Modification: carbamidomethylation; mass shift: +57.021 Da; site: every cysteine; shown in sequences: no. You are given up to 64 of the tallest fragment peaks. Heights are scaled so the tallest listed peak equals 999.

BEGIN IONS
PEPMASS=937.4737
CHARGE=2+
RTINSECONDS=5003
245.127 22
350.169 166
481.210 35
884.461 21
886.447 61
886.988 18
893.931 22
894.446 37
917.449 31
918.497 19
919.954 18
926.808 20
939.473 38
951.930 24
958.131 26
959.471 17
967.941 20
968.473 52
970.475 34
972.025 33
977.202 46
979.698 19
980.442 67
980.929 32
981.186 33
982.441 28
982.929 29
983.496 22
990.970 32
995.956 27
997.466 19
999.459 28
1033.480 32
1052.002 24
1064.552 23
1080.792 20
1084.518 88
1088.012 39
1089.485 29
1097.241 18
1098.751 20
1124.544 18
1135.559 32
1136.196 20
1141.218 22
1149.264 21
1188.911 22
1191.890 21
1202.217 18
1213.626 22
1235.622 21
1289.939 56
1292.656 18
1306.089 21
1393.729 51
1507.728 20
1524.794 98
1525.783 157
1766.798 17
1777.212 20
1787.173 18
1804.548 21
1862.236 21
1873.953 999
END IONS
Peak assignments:
- 350.169: y3
- 481.210: y4
- 1064.552: y9
- 1393.729: b12
- 1524.794: b13
Proposed peptide: MVLSHIELIDEIMPFS
Confidence in the match: 0.60
Neutral mass: 1872.933 Da

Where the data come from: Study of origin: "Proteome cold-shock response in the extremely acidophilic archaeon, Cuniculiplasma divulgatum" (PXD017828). Biological source: Cuniculiplasma divulgatum. Peptides were generated by digestion with trypsin.